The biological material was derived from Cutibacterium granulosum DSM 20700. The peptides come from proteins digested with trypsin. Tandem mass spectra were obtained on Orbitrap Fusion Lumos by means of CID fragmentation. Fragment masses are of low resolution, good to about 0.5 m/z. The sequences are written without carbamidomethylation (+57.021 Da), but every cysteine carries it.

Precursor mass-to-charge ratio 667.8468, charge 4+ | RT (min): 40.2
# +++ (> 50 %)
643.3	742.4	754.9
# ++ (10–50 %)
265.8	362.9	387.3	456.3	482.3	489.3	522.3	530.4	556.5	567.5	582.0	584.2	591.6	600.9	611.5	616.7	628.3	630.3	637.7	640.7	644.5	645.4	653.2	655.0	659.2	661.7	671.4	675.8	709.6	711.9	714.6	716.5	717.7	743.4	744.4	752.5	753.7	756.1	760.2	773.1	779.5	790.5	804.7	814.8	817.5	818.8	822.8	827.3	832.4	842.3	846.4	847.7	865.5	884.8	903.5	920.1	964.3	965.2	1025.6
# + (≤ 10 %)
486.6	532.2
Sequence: IRADQSAPEGHGLVLFCTADNLRK (almost certain, 99%)
Modifications: only the fixed ones
Monoisotopic mass: 2667.3551 Da
Precursor error: +1.1 ppm
Matched intensity: 38%
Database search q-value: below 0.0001
Protein: Aspartate-semialdehyde dehydrogenase (asd, U1EYL2)
Location: 301-324
Taxon: Cutibacterium granulosum
Observed mass: 2667.358 Da
Residues the ladder does not order: I1-D4, Q5-S6, P8-G10, G12-L15, N21-K24
Peak identities: 456.3 (b4) | 489.3 (y8++) | 530.4 (y4) | 582.0 (b11++) | 643.3 (y17+++) | 645.4 (y5) | 671.4 (b6) | 716.5 (y6) | 717.7 (y6 13C) | 742.4 (b7) | 743.4 (b7 13C) | 773.1 (b15++) | 817.5 (y7) | 822.8 (y14++) | 964.3 (y17++)